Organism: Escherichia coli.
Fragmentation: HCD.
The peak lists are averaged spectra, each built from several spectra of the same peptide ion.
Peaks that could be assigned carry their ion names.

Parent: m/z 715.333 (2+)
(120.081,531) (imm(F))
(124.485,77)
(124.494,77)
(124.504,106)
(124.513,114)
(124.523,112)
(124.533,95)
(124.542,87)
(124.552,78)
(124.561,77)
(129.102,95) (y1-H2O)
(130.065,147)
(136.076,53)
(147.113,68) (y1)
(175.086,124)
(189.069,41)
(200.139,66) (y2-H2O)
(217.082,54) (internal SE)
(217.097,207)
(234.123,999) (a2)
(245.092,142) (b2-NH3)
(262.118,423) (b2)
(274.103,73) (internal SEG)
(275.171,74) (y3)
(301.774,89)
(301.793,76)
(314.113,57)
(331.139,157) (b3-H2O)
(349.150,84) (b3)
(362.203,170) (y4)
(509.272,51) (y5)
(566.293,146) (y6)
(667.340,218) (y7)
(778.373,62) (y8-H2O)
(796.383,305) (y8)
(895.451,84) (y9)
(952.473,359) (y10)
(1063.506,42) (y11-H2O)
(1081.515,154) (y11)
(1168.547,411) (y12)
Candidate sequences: {"NFSEGVETGFSGAK": "99%"}
Modified residues: none | Calculated monoisotopic mass: 1428.6521 Da | Matched intensity: 75% | Cleavages seen: 11 of 13 | Organism: Escherichia coli | Stretches of unproven order: N1-F2, G12-A13